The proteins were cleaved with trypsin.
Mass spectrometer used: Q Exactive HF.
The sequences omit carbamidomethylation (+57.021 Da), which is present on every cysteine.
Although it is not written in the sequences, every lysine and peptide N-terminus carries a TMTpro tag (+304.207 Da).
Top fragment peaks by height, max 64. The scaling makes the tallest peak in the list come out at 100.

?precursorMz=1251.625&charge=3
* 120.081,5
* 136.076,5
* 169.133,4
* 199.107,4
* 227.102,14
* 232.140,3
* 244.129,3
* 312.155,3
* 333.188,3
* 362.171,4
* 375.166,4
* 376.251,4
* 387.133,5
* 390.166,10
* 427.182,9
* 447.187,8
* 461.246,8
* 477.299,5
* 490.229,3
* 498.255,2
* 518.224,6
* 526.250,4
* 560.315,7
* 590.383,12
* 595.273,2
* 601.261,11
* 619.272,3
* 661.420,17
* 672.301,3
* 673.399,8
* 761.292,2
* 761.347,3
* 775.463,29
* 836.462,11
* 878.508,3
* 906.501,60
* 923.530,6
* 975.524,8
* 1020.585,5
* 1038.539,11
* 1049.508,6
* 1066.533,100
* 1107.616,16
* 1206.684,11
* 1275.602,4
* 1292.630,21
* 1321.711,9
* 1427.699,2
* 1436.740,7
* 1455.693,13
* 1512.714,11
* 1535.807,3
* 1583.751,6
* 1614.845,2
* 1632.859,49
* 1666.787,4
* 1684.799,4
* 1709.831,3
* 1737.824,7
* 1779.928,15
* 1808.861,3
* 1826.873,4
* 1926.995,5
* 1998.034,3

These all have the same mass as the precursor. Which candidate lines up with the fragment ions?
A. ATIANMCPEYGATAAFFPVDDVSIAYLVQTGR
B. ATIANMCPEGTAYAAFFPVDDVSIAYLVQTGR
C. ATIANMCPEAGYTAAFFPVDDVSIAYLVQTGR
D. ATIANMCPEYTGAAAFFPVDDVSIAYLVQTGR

A (ATIANMCPEYGATAAFFPVDDVSIAYLVQTGR). Totals of matched b and y ions: 29 for A, 26 for B, 27 for C and 27 for D.

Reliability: firm
Peaks accounted for: 232.140 -> y2 | 333.188 -> y3 | 461.246 -> y4 | 560.315 -> y5 | 673.399 -> y6 | 836.462 -> y7 | 1020.585 -> y9 | 1107.616 -> y10 | 1206.684 -> y11 | 1321.711 -> y12 | 1436.740 -> y13 | 1535.807 -> y14 | 1632.859 -> y15 | 1779.928 -> y16 | 1926.995 -> y17 | 1998.034 -> y18 | 376.251 -> b1 | 477.299 -> b2 | 590.383 -> b3 | 661.420 -> b4 | 775.463 -> b5 | 906.501 -> b6 | 1066.533 -> b7 | 1292.630 -> b9 | 1455.693 -> b10 | 1512.714 -> b11 | 1583.751 -> b12 | 1684.799 -> b13 | 1826.873 -> b15 | 1614.845 -> y15-H2O | 1049.508 -> b7-NH3 | 1275.602 -> b9-NH3 | 1666.787 -> b13-H2O | 1737.824 -> b14-H2O | 1808.861 -> b15-H2O | 878.508 -> a6 | 1038.539 -> a7 | 1427.699 -> a10 | 199.107 -> int. PE-CO | 227.102 -> int. PE | 244.129 -> int. ATA | 312.155 -> int. PVD | 387.133 -> int. CPE | 390.166 -> int. PEY | 427.182 -> int. PVDD | 447.187 -> int. PEYG | 518.224 -> int. PEYGA | 526.250 -> int. PVDDV | 619.272 -> int. PEYGAT | 120.081 -> Imm-F | 136.076 -> Imm-Y